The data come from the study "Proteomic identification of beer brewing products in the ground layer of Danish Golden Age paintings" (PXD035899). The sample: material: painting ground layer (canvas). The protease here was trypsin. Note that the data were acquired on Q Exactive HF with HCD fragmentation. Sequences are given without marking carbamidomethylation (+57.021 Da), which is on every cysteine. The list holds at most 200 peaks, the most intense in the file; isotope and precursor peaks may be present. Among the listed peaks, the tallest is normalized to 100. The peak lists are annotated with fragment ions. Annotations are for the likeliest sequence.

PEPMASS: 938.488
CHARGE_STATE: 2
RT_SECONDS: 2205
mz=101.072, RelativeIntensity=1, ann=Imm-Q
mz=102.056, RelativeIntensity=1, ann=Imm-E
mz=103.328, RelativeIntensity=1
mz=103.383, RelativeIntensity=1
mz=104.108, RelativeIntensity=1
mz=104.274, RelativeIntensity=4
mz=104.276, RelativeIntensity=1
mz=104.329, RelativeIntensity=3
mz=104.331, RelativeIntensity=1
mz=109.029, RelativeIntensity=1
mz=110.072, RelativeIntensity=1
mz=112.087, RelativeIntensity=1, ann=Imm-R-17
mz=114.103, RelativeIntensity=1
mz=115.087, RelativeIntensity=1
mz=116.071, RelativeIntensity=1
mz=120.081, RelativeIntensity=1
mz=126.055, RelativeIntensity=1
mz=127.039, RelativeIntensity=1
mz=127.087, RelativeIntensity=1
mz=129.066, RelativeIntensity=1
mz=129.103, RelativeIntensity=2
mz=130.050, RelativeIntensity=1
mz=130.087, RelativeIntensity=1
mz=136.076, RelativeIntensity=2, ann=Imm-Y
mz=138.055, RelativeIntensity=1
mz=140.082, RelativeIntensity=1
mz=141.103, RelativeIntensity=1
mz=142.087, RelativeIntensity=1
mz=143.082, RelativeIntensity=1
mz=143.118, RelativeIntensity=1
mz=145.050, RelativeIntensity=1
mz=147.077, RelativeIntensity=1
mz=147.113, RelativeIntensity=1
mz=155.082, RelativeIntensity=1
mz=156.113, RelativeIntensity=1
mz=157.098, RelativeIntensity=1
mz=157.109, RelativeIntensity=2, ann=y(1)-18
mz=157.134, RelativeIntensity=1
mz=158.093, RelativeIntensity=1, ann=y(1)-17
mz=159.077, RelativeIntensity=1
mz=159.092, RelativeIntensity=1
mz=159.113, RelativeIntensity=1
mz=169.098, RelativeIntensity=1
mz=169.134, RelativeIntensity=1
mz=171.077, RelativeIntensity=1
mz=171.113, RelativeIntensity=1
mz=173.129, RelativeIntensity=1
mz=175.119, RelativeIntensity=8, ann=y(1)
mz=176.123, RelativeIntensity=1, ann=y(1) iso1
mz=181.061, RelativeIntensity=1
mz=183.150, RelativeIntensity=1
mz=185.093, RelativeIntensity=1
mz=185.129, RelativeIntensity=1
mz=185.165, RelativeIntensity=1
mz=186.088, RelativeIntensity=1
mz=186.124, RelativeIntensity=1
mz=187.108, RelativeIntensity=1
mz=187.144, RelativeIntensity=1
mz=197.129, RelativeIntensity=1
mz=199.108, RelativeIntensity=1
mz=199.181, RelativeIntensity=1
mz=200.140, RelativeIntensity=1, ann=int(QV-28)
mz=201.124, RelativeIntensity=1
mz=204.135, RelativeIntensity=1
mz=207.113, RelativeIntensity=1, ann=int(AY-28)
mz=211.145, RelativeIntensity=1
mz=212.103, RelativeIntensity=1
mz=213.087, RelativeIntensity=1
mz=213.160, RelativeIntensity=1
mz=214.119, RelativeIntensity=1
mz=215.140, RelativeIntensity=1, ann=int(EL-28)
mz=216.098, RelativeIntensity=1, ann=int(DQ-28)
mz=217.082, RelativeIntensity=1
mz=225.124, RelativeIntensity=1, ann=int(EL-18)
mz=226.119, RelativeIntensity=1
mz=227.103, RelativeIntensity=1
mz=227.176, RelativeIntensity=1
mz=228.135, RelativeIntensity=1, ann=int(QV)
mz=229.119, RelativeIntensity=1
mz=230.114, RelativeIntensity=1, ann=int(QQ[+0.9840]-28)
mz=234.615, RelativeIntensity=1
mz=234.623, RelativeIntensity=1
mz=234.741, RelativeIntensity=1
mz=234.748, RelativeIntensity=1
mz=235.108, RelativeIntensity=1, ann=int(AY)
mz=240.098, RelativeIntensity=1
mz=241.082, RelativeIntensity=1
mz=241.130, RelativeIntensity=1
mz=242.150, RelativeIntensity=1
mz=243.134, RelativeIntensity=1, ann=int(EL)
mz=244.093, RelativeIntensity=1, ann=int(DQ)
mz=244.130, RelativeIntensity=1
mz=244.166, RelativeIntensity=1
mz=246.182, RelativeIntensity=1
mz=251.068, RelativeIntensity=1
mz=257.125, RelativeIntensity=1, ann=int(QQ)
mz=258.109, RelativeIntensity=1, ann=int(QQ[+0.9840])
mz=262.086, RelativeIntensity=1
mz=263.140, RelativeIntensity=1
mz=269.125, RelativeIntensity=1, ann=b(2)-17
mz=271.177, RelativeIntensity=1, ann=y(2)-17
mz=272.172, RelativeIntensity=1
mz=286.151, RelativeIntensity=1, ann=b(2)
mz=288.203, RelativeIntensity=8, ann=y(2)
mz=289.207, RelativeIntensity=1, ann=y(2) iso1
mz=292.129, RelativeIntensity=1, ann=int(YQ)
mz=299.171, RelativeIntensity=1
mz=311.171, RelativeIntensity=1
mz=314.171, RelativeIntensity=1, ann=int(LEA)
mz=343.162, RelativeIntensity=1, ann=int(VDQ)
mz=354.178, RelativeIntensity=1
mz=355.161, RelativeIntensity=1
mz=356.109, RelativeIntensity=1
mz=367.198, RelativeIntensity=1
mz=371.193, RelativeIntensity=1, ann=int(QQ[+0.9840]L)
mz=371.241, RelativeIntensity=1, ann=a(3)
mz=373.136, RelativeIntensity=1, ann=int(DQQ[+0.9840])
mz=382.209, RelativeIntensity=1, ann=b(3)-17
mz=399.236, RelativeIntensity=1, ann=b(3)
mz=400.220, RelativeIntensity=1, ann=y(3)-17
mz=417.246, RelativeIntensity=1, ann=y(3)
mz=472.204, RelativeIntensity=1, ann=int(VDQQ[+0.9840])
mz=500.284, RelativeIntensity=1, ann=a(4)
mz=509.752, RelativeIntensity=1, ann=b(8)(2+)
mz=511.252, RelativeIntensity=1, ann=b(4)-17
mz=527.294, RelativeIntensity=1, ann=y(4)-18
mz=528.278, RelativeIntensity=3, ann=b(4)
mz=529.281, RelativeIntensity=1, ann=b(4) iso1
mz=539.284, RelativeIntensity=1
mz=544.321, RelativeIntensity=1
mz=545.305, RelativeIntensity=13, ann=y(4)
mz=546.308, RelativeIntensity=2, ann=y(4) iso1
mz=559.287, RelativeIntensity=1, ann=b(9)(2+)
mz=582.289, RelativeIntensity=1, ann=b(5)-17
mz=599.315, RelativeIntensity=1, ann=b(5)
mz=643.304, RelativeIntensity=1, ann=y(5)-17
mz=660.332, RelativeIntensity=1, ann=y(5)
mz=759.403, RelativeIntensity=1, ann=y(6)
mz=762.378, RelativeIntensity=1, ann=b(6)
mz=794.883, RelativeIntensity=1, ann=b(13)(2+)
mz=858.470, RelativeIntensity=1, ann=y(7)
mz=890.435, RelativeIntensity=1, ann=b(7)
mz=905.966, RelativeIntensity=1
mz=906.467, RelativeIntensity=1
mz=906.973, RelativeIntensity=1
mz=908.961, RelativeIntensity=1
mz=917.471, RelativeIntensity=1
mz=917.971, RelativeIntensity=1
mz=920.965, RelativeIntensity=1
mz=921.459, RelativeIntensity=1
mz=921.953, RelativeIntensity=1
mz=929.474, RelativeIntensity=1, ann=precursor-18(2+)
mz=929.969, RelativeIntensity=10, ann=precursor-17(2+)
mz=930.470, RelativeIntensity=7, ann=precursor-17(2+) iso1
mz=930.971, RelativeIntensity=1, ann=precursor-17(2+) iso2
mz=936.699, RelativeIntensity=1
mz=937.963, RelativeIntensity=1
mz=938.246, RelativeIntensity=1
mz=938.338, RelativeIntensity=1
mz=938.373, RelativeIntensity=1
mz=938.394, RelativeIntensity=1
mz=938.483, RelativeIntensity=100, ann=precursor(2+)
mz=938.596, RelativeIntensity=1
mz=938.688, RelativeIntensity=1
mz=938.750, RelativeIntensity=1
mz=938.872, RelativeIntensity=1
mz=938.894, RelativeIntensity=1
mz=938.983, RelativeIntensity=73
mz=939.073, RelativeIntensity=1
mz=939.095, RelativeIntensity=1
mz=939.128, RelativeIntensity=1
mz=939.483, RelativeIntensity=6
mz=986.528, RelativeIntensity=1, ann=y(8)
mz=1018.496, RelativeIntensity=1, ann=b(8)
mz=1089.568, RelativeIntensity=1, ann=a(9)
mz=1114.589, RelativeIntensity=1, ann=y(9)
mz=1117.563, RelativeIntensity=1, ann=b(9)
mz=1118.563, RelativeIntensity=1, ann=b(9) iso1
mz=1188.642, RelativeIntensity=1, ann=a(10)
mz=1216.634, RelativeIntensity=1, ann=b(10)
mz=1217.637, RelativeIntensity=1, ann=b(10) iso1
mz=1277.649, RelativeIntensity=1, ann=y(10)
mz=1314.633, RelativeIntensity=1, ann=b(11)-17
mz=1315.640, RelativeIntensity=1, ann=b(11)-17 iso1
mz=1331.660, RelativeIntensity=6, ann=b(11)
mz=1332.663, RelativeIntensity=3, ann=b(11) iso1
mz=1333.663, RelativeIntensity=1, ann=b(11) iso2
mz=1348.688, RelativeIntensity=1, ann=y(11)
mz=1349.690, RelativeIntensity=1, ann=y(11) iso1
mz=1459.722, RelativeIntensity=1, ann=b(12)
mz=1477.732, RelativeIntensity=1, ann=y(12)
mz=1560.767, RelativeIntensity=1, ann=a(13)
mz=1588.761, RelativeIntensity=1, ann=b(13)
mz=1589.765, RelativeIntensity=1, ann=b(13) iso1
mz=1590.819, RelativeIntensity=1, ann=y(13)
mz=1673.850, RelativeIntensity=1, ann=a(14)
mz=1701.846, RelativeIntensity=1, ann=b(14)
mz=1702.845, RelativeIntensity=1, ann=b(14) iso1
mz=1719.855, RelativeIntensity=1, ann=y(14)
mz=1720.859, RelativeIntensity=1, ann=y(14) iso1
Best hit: RELEAYQQVVDQQ[+0.9840]LR [98%]
Elemental formula: C80H130N24O28 | Calculated mass: 1874.9486 Da | Matched intensity: 60% | Bond coverage: 14 of 14 | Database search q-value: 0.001 | Measured neutral mass: 1874.961 Da